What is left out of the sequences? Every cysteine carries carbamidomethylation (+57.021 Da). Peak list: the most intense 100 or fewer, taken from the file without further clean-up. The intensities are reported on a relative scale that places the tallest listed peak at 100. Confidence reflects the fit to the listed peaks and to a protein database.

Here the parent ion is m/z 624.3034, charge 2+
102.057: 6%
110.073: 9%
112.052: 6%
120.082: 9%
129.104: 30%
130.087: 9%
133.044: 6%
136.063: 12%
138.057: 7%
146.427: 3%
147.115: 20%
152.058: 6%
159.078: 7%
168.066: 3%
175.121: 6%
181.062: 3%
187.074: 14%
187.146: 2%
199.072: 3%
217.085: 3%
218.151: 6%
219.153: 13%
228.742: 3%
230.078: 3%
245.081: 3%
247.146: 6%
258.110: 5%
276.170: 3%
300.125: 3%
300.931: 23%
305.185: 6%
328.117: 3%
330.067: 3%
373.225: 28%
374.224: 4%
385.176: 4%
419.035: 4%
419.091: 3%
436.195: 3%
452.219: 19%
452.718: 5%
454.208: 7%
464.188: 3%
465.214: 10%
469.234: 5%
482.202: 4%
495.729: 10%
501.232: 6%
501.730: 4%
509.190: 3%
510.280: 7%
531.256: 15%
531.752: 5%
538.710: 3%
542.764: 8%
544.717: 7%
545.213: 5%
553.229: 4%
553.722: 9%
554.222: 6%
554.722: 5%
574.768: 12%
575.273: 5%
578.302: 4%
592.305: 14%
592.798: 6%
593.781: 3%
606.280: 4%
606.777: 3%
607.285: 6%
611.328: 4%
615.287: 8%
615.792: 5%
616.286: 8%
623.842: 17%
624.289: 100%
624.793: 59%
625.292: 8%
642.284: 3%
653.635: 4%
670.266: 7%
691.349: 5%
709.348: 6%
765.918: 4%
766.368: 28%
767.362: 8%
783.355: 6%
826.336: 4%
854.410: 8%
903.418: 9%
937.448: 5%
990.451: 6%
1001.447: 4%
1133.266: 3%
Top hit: VFM[+15.9949]DQTHPTR - 99%
Modifications: oxidation on M3; Elemental formula: C53H82N16O17S; Monoisotopic mass: 1246.5765 Da; Share of listed intensity explained: 20%; Backbone bonds with an ion: 8 of 9; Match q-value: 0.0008; Protein: DUF979 domain-containing protein (CKN69_03565, A0A2R7ZTM1); Taxon: Carnobacterium divergens; Order taken from the database: D4-Q5
Ion assignments: {"110.073": "immonium H", "120.082": "immonium F", "175.121": "y1", "219.153": "a2", "247.146": "b2", "276.170": "y2", "373.225": "y3", "469.234": "y8-CH4SO 2+", "501.232": "y8 2+", "501.730": "y8 2+ 13C", "510.280": "y4", "542.764": "y9-CH4SO 2+", "574.768": "y9 2+", "575.273": "y9 2+ 13C", "592.305": "parent-CH4SO 2+", "611.328": "y5", "615.287": "parent-H2O 2+", "615.792": "parent-H2O 2+ 13C", "854.410": "y7", "1001.447": "y8"}
Probably mixed in: GEASHGMICSAK [z=2] - y1 147.115, b2 187.074, y2 218.151, b3 258.110, y3 305.185, y4 465.214, b5 482.202, y5 578.302, b7 670.266, y6 709.348, y7 766.368, b8 783.355

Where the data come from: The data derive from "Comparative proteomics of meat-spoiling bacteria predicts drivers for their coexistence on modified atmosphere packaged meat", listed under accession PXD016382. Sample details: material: bacterial cells; medium: meat simulation medium; time: exponential growth phase. Protease for the digest: trypsin. Fragmentation: HCD; instrument: Q Exactive HF-X.